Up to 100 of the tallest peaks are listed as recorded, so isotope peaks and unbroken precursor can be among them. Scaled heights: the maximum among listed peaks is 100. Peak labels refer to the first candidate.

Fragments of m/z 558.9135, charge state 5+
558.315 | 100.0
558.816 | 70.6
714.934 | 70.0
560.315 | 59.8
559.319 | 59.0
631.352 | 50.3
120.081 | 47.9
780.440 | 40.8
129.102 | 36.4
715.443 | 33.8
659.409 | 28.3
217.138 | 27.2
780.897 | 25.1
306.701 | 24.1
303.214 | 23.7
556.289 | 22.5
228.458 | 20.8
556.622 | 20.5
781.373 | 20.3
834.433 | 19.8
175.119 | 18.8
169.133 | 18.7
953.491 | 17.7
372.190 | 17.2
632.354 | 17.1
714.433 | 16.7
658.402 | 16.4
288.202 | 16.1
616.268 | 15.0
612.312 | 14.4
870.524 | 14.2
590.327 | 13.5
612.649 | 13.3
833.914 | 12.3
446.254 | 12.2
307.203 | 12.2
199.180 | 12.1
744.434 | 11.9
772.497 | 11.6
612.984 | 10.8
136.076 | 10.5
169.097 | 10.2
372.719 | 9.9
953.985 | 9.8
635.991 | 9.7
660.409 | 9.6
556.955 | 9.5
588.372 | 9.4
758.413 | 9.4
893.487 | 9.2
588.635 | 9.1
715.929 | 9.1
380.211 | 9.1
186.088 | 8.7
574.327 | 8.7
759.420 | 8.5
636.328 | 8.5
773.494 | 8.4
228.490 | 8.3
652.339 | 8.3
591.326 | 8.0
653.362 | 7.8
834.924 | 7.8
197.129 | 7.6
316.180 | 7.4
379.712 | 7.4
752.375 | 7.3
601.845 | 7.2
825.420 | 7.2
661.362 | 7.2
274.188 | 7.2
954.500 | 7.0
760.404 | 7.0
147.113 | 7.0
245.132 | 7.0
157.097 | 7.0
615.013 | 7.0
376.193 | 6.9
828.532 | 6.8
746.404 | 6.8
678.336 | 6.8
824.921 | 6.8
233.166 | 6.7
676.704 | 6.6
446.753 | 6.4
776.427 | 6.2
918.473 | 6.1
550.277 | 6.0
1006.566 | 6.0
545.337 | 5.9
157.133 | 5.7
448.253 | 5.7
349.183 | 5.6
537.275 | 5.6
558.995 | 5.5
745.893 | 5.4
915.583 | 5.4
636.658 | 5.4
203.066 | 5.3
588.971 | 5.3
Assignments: 129.102 [y1-H2O] | 659.409 [y6] | 556.289 [b15+++] | 556.622 [b15+++ iso1] | 953.491 [b18++] | 616.268 [b5] | 612.312 [b17+++] | 612.649 [b17+++ iso1] | 772.497 [y7] | 612.984 [b17+++ iso2] | 953.985 [b18++ iso1] | 635.991 [b18+++] | 660.409 [y6 iso1] | 556.955 [b15+++ iso2] | 588.372 [y5] | 588.635 [b16+++] | 636.328 [b18+++ iso1] | 773.494 [y7 iso1] | 825.420 [b15-H2O++ iso1] | 147.113 [y1] | 824.921 [b15-H2O++] | 636.658 [b18+++ iso2] | 588.971 [b16+++ iso1]
Putative IDs:
* RSEQDVKPKPVDATDPAALIAEALKK, probability 90%
Modifications: none
Monoisotopic mass: 2789.5287 Da
Precursor error: +0.9 ppm
Bonds covered: 9 of 25
From protein: Mitochondrial fission regulator 1 (MTFR1, Q15390)
Protein's organism: Homo sapiens
Observed mass: 2789.531 Da

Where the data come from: Organism: Homo sapiens. Recorded for this sample: strain: HEK-293T; material: nuclear extract; extract: mNeonGreen-Trap immunoprecipitation. The proteins underwent trypsin digestion. Fragment spectra were generated by HCD and measured on Orbitrap Exploris 480.